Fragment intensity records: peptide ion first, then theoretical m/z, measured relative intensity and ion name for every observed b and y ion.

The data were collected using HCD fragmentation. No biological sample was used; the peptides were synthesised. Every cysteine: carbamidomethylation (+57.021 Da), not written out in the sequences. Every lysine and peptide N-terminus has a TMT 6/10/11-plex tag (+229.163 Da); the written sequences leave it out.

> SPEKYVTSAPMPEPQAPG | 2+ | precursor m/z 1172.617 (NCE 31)
173.092 [180] (y2);
244.129 [210] (y3);
317.202 [90] (b1);
469.241 [669] (y5);
543.298 [110] (b3);
695.336 [280] (y7);
711.406 [629] (b9²⁺);
759.932 [60] (b10²⁺);
825.452 [689] (b11²⁺);
900.555 [100] (b4);
938.500 [999] (b13²⁺);
1051.056 [460] (b15²⁺);
1086.574 [450] (b16²⁺);
1162.687 [210] (b6);
1263.735 [160] (b7);
1350.767 [220] (b8);
1421.804 [609] (b9);
1518.857 [50] (b10);
1649.897 [360] (b11)

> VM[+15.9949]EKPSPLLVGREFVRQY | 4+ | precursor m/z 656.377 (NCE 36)
182.081 [432] (y1);
310.140 [179] (y2);
329.239 [731] (b1);
466.241 [209] (y3);
476.274 [89] (b2);
481.791 [999] (b4²⁺);
499.264 [89] (y7²⁺);
527.775 [60] (y8²⁺);
530.317 [45] (b5²⁺);
565.309 [298] (y4);
573.833 [641] (b6²⁺);
577.309 [134] (y9²⁺);
594.695 [119] (b12³⁺);
605.317 [164] (b3);
622.360 [119] (b7²⁺);
637.709 [164] (b13³⁺);
673.396 [552] (y15³⁺);
678.902 [865] (b8²⁺);
686.732 [119] (b14³⁺);
690.393 [179] (y11²⁺);
712.378 [388] (y5);
716.411 [358] (y16³⁺);
719.755 [179] (b15³⁺);
735.444 [597] (b9²⁺);
738.920 [462] (y12²⁺);
765.422 [104] (y17³⁺);
771.789 [89] (b16³⁺);
782.436 [104] (y13²⁺);
830.962 [790] (y14²⁺);
841.420 [403] (y6)

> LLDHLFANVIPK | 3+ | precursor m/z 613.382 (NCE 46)
237.168 [20] (y2²⁺);
343.254 [100] (b1);
354.716 [589] (b4²⁺);
376.276 [220] (y1);
411.258 [150] (b5²⁺);
456.338 [90] (b2);
473.328 [649] (y2);
484.792 [50] (b6²⁺);
520.311 [20] (b7²⁺);
571.365 [999] (b3);
577.332 [10] (b8²⁺);
586.413 [50] (y3);
708.424 [360] (b4);
821.508 [40] (b5);
968.577 [10] (b6)

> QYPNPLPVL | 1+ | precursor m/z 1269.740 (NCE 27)
328.223 [60] (y3);
358.229 [90] (b1);
521.292 [420] (b2);
538.360 [80] (y5);
618.345 [50] (b3);
732.388 [400] (b4);
749.456 [230] (y7);
829.441 [60] (b5);
912.519 [180] (y8);
942.525 [999] (b6);
1039.577 [20] (b7);
1138.646 [220] (b8)

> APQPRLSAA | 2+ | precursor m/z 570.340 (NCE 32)
161.092 [60] (y2);
248.124 [40] (y3);
301.207 [999] (b1);
361.208 [20] (y4);
390.240 [260] (b5²⁺);
398.260 [10] (b2);
420.240 [60] (y8²⁺);
446.782 [50] (b6²⁺);
490.298 [80] (b7²⁺);
517.309 [20] (y5);
525.817 [190] (b8²⁺);
526.319 [539] (b3);
614.362 [110] (y6);
742.421 [20] (y7);
839.473 [639] (y8)

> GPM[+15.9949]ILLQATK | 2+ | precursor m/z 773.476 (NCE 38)
287.192 [959] (b1);
376.276 [999] (y1);
384.244 [100] (b2);
477.323 [759] (y2);
508.339 [20] (y7²⁺);
531.280 [180] (b3);
548.361 [809] (y3);
630.383 [20] (y9²⁺);
644.364 [220] (b4);
676.419 [669] (y4);
757.448 [220] (b5);
789.503 [619] (y5);
870.532 [80] (b6);
902.587 [400] (y6);
998.591 [90] (b7);
1015.671 [130] (y7);
1069.628 [40] (b8)

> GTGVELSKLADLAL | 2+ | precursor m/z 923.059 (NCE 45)
132.102 [40] (y1);
203.139 [40] (y2);
287.192 [460] (b1);
388.239 [340] (b2);
445.261 [669] (b3);
544.329 [569] (b4);
586.876 [10] (y9²⁺);
615.371 [40] (y6);
615.877 [300] (b8²⁺);
672.419 [110] (b9²⁺);
673.372 [999] (b5);
707.937 [90] (b10²⁺);
765.451 [400] (b11²⁺);
786.456 [360] (b6);
821.993 [10] (b12²⁺);
873.488 [240] (b7);
972.629 [20] (y7);
1059.661 [20] (y8)

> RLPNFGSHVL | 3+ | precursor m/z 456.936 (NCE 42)
132.102 [80] (y1);
193.639 [80] (b1²⁺);
231.170 [90] (y2);
250.181 [30] (b2²⁺);
298.708 [20] (b3²⁺);
355.729 [270] (b4²⁺);
368.229 [20] (y3);
386.271 [190] (b1);
429.263 [230] (b5²⁺);
457.774 [999] (b6²⁺);
499.355 [60] (b2);
501.290 [879] (b7²⁺);
569.820 [60] (b8²⁺);
596.408 [30] (b3);
710.451 [100] (b4);
857.519 [40] (b5);
914.541 [140] (b6);
1001.573 [210] (b7)

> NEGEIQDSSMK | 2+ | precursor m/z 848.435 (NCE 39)
344.213 [599] (b1);
376.276 [769] (y1);
473.256 [440] (b2);
507.316 [280] (y2);
530.277 [270] (b3);
594.348 [310] (y3);
659.320 [999] (b4);
681.380 [789] (y4);
772.404 [290] (b5);
796.407 [290] (y5);
900.462 [230] (b6);
924.466 [240] (y6);
1015.489 [709] (b7);
1037.550 [240] (y7)

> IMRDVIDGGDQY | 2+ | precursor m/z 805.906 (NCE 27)
310.140 [20] (y2);
343.254 [30] (b1);
479.291 [30] (b6²⁺);
536.805 [909] (b7²⁺);
539.210 [40] (y5);
565.315 [20] (b8²⁺);
593.826 [20] (b9²⁺);
630.396 [10] (b3);
651.340 [999] (b10²⁺);
654.237 [30] (y6);
715.369 [390] (b11²⁺);
745.423 [80] (b4);
844.491 [20] (b5);
866.389 [30] (y8);
957.575 [50] (b6);
1072.602 [80] (b7);
1129.624 [10] (b8);
1186.645 [20] (b9);
1268.558 [40] (y11);
1301.672 [60] (b10);
1429.731 [10] (b11)

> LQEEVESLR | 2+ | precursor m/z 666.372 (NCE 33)
175.119 [999] (y1);
288.203 [100] (y2);
343.254 [609] (b1);
375.235 [569] (y3);
471.313 [270] (b2);
504.278 [80] (y4);
600.355 [330] (b3);
603.346 [340] (y5);
729.398 [719] (b4);
732.389 [280] (y6);
828.466 [509] (b5);
861.431 [210] (y7);
957.509 [799] (b6);
989.490 [609] (y8);
1044.541 [619] (b7);
1157.625 [220] (b8)

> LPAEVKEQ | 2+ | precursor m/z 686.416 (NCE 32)
343.254 [999] (b1);
440.307 [10] (b2);
511.344 [20] (b3);
515.293 [180] (y7²⁺);
548.860 [70] (b6²⁺);
613.381 [240] (b7²⁺);
633.377 [80] (y3);
640.387 [70] (b4);
732.445 [80] (y4);
739.455 [40] (b5);
861.488 [50] (y5);
932.525 [40] (y6);
1029.578 [969] (y7)

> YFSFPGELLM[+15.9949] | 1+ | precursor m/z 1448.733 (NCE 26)
393.234 [70] (b1);
540.302 [210] (b2);
627.334 [250] (b3);
675.338 [569] (y6);
774.402 [999] (b4);
822.407 [140] (y7);
909.439 [60] (y8);
928.477 [90] (b6);
1057.519 [569] (b7);
1170.603 [619] (b8);
1283.687 [839] (b9)

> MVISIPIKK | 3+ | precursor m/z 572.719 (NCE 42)
361.211 [789] (b1);
367.270 [110] (y2²⁺);
376.276 [450] (y1);
423.812 [20] (y3²⁺);
460.279 [779] (b2);
472.339 [999] (y4²⁺);
528.881 [130] (y5²⁺);
572.397 [450] (y6²⁺);
628.939 [160] (y7²⁺);
660.395 [749] (b4);
670.941 [60] (b8²⁺);
678.473 [110] (y8²⁺);
733.534 [170] (y2);
773.479 [290] (b5);
846.618 [50] (y3);
943.670 [659] (y4);
983.616 [40] (b7);
1056.755 [40] (y5);
1143.786 [90] (y6);
1256.871 [30] (y7)